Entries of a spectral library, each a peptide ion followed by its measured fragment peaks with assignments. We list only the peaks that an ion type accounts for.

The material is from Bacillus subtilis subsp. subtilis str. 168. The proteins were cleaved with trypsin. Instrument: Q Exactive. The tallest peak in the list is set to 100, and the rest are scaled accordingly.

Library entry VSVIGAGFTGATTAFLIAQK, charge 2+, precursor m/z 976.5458
120.081 (rel. 12.6) <immonium F>
129.103 (rel. 7.4) <y1-H2O>
130.086 (rel. 4.1) <y1-NH3>
143.118 (rel. 12.7) <int IG-CO>
147.113 (rel. 10.8) <y1>
159.113 (rel. 5.0) <a2>
171.113 (rel. 13.8) <int IG>
185.165 (rel. 10.4) <int VI-CO>
187.108 (rel. 19.1) <b2>
200.103 (rel. 4.3) <int AQ>
213.160 (rel. 4.9) <int VI>
242.150 (rel. 7.6) <int IGA>
257.160 (rel. 5.3) <y2-H2O>
258.144 (rel. 9.8) <y2-NH3>
268.166 (rel. 100.0) <b3-H2O>
275.172 (rel. 6.2) <y2>
286.176 (rel. 31.3) <b3>
333.155 (rel. 5.8) <int GAGF>
346.209 (rel. 37.3) <y3>
357.216 (rel. 5.5) <int SVIG>
371.266 (rel. 11.6) <a4>
399.256 (rel. 5.8) <b4>
459.293 (rel. 20.7) <y4>
572.378 (rel. 13.8) <y5>
719.444 (rel. 14.4) <y6>
790.480 (rel. 8.0) <y7>
891.529 (rel. 9.4) <y8>
992.581 (rel. 18.8) <y9>
1063.609 (rel. 9.2) <y10>
1120.639 (rel. 38.2) <y11>
1221.688 (rel. 44.5) <y12>
1368.757 (rel. 19.1) <y13>
1425.776 (rel. 36.5) <y14>
1496.797 (rel. 4.9) <y15>
1497.813 (rel. 5.8) <y15 isotope>
1553.842 (rel. 38.3) <y16>
Conf.: 99%

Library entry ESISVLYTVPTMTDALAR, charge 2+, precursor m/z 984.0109
136.076 (rel. 7.0) <immonium Y>
175.119 (rel. 12.0) <y1>
187.108 (rel. 4.6) <int SV>
199.071 (rel. 4.5) <b2-H2O>
201.123 (rel. 5.2) <int SI>
217.082 (rel. 5.5) <b2>
246.155 (rel. 4.2) <y2>
277.153 (rel. 3.9) <int LY>
282.181 (rel. 7.6) <int ISV-H2O>
300.192 (rel. 5.3) <int ISV>
312.155 (rel. 9.0) <b3-H2O>
330.167 (rel. 4.7) <b3>
399.188 (rel. 13.6) <b4-H2O>
417.196 (rel. 4.2) <b4>
430.278 (rel. 18.0) <y4>
498.258 (rel. 15.1) <b5-H2O>
516.268 (rel. 2.9) <b5>
528.281 (rel. 3.1) <y5-NH3>
611.338 (rel. 3.7) <b6-H2O>
875.441 (rel. 2.8) <b8-H2O>
975.492 (rel. 100.0) <y9>
1074.562 (rel. 26.9) <y10>
1175.607 (rel. 44.1) <y11>
1320.659 (rel. 2.9) <y12-H2O>
1338.675 (rel. 56.0) <y12>
1451.752 (rel. 37.5) <y13>
Conf.: 99%